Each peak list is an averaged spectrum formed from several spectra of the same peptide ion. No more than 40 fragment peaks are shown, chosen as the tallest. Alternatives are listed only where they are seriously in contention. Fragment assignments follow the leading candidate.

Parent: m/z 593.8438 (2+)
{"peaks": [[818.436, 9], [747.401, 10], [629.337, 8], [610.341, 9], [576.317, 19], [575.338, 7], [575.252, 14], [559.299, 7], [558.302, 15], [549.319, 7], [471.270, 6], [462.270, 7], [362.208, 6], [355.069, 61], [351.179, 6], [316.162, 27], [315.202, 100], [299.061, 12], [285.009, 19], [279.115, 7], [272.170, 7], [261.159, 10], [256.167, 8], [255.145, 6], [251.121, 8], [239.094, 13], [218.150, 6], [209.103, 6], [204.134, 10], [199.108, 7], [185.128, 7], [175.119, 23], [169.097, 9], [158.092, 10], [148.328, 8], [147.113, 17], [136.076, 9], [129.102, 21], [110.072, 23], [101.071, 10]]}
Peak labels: 175.119 is y1 +R; 610.341 is y5; 747.401 is y6 +H; 818.436 is y7 +A; 185.128 is b2 +AL; 256.167 is b3 +A; 158.092 is y1-NH3; 110.072 is Imm-H
Match: ALALAHHLANR (0.99)
Modifications: none
Share of listed intensity explained: 17%
Cleavages seen: 6 of 10
Protein match: Probable dehydratase YbiW (ybiW, P75793)
Protein's organism: Escherichia coli

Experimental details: Taxon: Escherichia coli. Fragmentation: HCD.